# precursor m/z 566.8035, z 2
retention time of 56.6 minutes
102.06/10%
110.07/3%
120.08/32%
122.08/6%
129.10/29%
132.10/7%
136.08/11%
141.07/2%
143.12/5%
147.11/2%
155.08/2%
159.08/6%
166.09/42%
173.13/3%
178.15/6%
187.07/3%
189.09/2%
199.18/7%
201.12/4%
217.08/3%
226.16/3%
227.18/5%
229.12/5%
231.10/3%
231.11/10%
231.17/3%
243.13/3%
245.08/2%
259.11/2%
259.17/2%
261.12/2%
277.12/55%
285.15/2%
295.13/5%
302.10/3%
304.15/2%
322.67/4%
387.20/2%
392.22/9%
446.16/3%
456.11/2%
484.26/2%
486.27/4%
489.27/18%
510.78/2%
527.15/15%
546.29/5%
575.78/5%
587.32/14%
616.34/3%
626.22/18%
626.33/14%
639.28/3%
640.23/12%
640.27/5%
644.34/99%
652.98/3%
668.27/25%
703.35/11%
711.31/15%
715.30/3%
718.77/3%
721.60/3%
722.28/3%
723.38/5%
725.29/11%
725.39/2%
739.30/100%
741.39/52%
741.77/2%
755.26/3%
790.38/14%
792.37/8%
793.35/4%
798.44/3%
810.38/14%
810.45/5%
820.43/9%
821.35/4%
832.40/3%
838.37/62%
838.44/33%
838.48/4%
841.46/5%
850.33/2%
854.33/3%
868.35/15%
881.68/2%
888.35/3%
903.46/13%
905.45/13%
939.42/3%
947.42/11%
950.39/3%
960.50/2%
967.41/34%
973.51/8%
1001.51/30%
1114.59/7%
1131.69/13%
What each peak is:
  102.06 imm. E
  132.10 y1
  136.08 imm. Y
  322.67 b6++
  392.22 y3
  486.27 b4
  489.27 y4
  546.29 y5
  587.32 b5
  616.34 a6
  626.33 b6-H2O
  644.34 b6
  723.38 b7-H2O
  741.39 b7
  810.45 a8
  820.43 b8-H2O
  838.44 b8
  973.51 a9
  1001.51 b9
Interpretation: RESLTGPPYL
Confidence in the match: high
Alternatives: none close
Chemical formula: C51H81N13O16
Mass error: +0.0 ppm
Bonds covered: 6 of 9
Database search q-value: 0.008
From protein: N-alpha-acetyltransferase 38, NatC auxiliary subunit (NAA38, Q9BRA0)
Position in protein: 116-125
Protein's organism: Homo sapiens
Neutral mass: 1131.592 Da
Order not shown by the fragments: R1-L4

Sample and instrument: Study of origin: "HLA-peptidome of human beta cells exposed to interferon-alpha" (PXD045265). Species of origin: Homo sapiens. Sample conditions: strain: ECN90 beta-cell line; material: pancreatic beta cells; treatment: interferon-alpha; fraction: odd HPLC fractions pool. Digestion: none; peptides measured without protease treatment. MS used: Q Exactive HF.